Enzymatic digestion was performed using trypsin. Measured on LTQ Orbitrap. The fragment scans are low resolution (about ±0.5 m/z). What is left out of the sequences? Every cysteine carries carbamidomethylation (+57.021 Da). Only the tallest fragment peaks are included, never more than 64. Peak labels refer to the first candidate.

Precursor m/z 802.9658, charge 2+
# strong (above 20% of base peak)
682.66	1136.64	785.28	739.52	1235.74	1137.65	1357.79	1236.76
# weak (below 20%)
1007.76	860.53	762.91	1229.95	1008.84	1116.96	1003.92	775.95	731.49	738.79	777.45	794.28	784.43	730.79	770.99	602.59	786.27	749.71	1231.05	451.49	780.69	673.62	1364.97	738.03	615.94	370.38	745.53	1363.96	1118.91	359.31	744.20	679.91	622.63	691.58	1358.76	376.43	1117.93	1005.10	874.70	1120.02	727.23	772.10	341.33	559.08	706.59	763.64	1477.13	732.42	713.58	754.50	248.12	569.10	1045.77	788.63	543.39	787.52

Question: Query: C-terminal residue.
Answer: K, that is, lysine.

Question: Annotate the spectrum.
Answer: 248.12 = y2, 376.43 = y3, 602.59 = y5, 731.49 = y6, 860.53 = y7, 1007.76 = y8, 1136.64 = y9, 569.10 = y9++, 1235.74 = y10, 1363.96 = y11, 682.66 = y11++, 1477.13 = y12, 370.38 = b3, 745.53 = b6, 874.70 = b7, 1003.92 = b8, 1116.96 = b9, 1229.95 = b10, 1357.79 = b11, 359.31 = y3-NH3, 713.58 = y6-H2O, 1118.91 = y9-H2O, 673.62 = y11-H2O++, 451.49 = b4-H2O, 794.28 = precursor-H2O++, 732.42 = y6 13C, 1005.10 = b8 13C, 1008.84 = y8 13C, 1117.93 = b9 13C, 1120.02 = y9-H2O 13C, 1137.65 = y9 13C, 1231.05 = b10 13C, 1236.76 = y10 13C, 1358.76 = b11 13C

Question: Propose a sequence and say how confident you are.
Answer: KIKVEFEELLQTK
How sure: very high

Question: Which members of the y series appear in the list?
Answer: y2, y3, y5, y6, y7, y8, y9, y10, y11 and y12.

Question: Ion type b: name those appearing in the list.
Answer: b3, b6, b7, b8, b9, b10 and b11.

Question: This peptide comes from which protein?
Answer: PDZ domain-containing protein 8 (Pdzd8, B9EJ80), residues 121 to 133.

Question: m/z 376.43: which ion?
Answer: m/z 376.43 is y3: the last 3 residues (QTK), charge 1+.